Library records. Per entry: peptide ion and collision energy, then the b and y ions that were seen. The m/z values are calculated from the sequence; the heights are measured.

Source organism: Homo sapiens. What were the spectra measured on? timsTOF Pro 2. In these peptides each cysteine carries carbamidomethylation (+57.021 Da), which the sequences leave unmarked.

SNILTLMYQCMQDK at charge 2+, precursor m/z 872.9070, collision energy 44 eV
202.082 <5718> b2+
262.140 <3157> y2+
315.166 <2749> b3+
390.198 <2593> y3+
428.250 <3188> b4+
521.239 <2219> y4+
529.298 <1813> b5+
642.382 <1312> b6+
681.269 <10000> y5+
773.423 <1500> b7+
809.328 <2312> y6+
936.486 <3313> b8+
972.391 <4031> y7+
1064.544 <1781> b9+
1103.432 <3218> y8+
1216.516 <3906> y9+
1317.564 <6123> y10+
1430.648 <1719> y11+

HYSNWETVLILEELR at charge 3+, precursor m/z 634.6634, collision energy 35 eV
301.130 <6802> b2+
546.288 <6265> y4+
659.372 <10000> y5+
688.284 <3601> b5+
772.456 <7134> y6+
817.326 <7466> b6+
885.540 <7666> y7+
918.374 <7266> b7+
1017.442 <2600> b8+
1243.611 <4468> b10+

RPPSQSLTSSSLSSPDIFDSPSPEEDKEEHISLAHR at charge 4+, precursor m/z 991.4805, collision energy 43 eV
383.215 <5762> y3+
434.238 <6289> b8++
477.754 <6025> b9++
496.299 <3245> y4+
546.283 <1324> y9++
564.786 <4702> b11++
566.305 <7485> b5+
583.331 <5762> y5+
621.328 <9404> b12++
653.337 <10000> b6+
664.844 <7349> b13++
696.415 <1655> y6+
708.360 <6357> b14++
756.886 <6426> b15++
766.421 <3708> b7+
814.400 <4966> b16++
845.413 <5630> y14++
867.468 <3774> b8+
870.942 <6025> b17++
937.456 <6821> y16++
944.476 <6890> b18++
954.500 <3245> b9+
980.972 <7285> y17++
1001.989 <4304> b19++
1038.485 <5098> y18++
1045.505 <1788> b20++
1112.019 <3376> y19++
1128.564 <6890> b11+
1137.548 <3975> b22++
1168.561 <3245> y20++
1226.075 <5894> y21++
1241.648 <2981> b12+
1274.601 <5962> y22++
1318.117 <4041> y23++
1328.680 <3179> b13+
1361.633 <6094> y24++
1415.713 <1788> b14+
1418.175 <4834> y25++
1461.691 <4966> y26++
1463.724 <4834> y12+

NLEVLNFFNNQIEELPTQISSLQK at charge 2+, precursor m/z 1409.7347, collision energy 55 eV
275.171 <6436> y2+
357.177 <4778> b3+
388.255 <4458> y3+
456.245 <6562> b4+
475.287 <3567> y4+
562.320 <10000> y5+
569.329 <6689> b5+
675.404 <5098> y6+
683.372 <5225> b6+
803.462 <4331> y7+
830.441 <9746> b7+
904.510 <2993> y8+
977.509 <3250> b8+
1001.563 <9556> y9+
1091.552 <5796> b9+
1114.647 <4778> y10+
1205.595 <2993> b10+
1243.689 <4521> y11+
1333.654 <1274> b11+
1372.732 <4395> y12+
1446.738 <8916> b12+
1485.816 <2039> y13+
1575.780 <2039> b13+
1613.875 <7388> y14+

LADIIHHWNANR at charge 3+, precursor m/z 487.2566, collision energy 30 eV
300.155 <2954> b3+
360.199 <2368> y3+
399.194 <2310> y6++
413.239 <2106> b4+
467.723 <8394> y7++
474.242 <2310> y4+
524.265 <3948> y8++
550.785 <2954> b9++
580.807 <2661> y9++
586.304 <2018> b10++
638.321 <10000> y10++
660.321 <5059> y5+
663.382 <1111> b6+
673.839 <6753> y11++
797.380 <3274> y6+
934.439 <5732> y7+
986.521 <1492> b8+
1047.523 <789> y8+
1160.607 <2222> y9+

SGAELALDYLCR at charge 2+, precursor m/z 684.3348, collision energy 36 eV
216.098 <1763> b3+
335.150 <2135> y2+
345.140 <1339> b4+
448.234 <1406> y3+
458.225 <1254> b5+
529.262 <1373> b6+
611.297 <1711> y4+
642.346 <1644> b7+
726.324 <10000> y5+
757.373 <712> b8+
839.408 <5425> y6+
910.445 <5103> y7+
920.436 <1254> b9+
1023.529 <3152> y8+
1152.572 <814> y9+
1193.551 <153> b11+
1223.609 <1068> y10+

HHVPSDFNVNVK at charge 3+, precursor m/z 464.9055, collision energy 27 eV
230.150 <643> y4++
246.181 <6714> y2+
275.125 <5571> b2+
337.156 <10000> b6++
360.224 <8286> y3+
374.194 <4714> b3+
459.293 <9355> y4+
510.261 <8213> y9++
558.278 <5645> b5+
573.336 <9141> y5+
673.305 <4072> b6+
720.404 <7788> y6+
820.374 <4929> b7+
835.431 <8716> y7+
922.463 <6499> y8+
934.417 <7358> b8+
1246.596 <643> b11+

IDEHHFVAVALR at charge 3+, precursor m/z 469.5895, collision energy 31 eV
288.203 <5327> y2+
358.161 <2795> b3+
359.240 <6113> y3+
456.774 <8428> y8++
458.309 <2795> y4+
475.230 <5151> b8++
525.304 <4541> y9++
529.346 <9824> y5+
589.825 <4192> y10++
628.414 <7251> y6+
632.279 <5415> b5+
647.339 <9521> y11++
775.482 <10000> y7+
779.347 <3274> b6+
878.416 <1528> b7+
912.541 <8208> y8+
949.453 <2184> b8+
1049.600 <2184> y9+
1119.558 <2576> b10+

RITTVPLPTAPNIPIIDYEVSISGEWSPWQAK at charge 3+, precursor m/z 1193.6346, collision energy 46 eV
571.356 <4534> b5+
574.345 <7134> b11++
629.341 <3467> y5+
716.373 <5469> y6+
781.493 <10000> b7+
792.977 <4734> b15++
979.594 <2200> b9+
988.564 <6265> b18++
1031.495 <3467> y8+
1050.631 <4800> b10+
1088.516 <4399> y9+
1102.620 <5732> b20++
1103.047 <5200> y19++
1175.548 <5601> y10+
1202.678 <4133> b22++
1261.726 <1801> b12+
1274.705 <600> b24++
1375.664 <4333> y12+
1474.733 <3933> y13+
1475.782 <3933> b27++
1524.308 <5669> b28++

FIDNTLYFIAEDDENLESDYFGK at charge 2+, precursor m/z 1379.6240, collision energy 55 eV
514.266 <7686> y4+
591.277 <7222> b5+
629.293 <3057> y5+
704.361 <6021> b6+
716.325 <8979> y6+
845.368 <4907> y7+
867.425 <4443> b7+
958.452 <5278> y8+
1014.493 <10000> b8+
1072.495 <5278> y9+
1127.577 <5093> b9+
1198.614 <2871> b10+
1316.564 <8521> y11+
1327.657 <3240> b11+
1431.591 <3425> y12+
1560.634 <2222> y13+
1631.671 <4629> y14+

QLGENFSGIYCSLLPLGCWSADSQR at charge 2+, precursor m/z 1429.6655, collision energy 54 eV
242.150 <8188> b2+
390.210 <10000> y3+
505.237 <5112> y4+
542.257 <2472> b5+
576.274 <4614> y5+
663.306 <4834> y6+
689.325 <3076> b6+
776.357 <2856> b7+
849.385 <3682> y7+
946.463 <4451> b9+
1009.416 <2307> y8+
1066.437 <4944> y9+
1109.526 <3462> b10+
1269.557 <3076> b11+
1276.574 <3955> y11+
1389.658 <3572> y12+
1582.757 <1099> b14+
1589.774 <3682> y14+
1679.810 <2142> b15+

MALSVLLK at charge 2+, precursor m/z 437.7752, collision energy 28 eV
373.281 <5630> y3+
472.349 <5435> y4+
559.381 <9126> y5+
672.465 <6895> y6+
743.503 <10000> y7+